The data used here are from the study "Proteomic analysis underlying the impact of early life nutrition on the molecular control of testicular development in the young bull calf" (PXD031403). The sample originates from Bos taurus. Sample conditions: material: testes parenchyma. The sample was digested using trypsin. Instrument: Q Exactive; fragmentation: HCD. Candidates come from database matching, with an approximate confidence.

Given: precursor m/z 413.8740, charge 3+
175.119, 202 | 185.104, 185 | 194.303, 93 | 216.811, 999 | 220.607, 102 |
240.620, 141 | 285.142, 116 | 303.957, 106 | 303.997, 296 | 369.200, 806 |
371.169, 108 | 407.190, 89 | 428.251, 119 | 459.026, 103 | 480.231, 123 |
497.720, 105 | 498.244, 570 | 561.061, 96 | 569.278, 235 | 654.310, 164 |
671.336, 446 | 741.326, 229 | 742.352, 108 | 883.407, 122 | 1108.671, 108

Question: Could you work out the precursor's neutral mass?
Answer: 1238.600 Da, where the mass equals 3 times (m/z − 1.00728).

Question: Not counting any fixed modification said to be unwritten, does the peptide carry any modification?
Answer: Modifications to report: none.

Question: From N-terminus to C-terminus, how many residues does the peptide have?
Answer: The peptide is 12 residues long.

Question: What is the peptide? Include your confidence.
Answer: KVEAAGDAEGHR - 0.99

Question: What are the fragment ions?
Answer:
175.12 y(1)
369.20 y(3)
185.10 y(3)++
498.24 y(4)
569.28 y(5)
285.14 y(5)++
741.33 y(7)
371.17 y(7)++
883.41 y(9)
428.25 b(4)
671.34 b(7)
480.23 y(4)-H2O
240.62 y(4)-H2O++
497.72 y(10)-H2O++
654.31 b(7)-NH3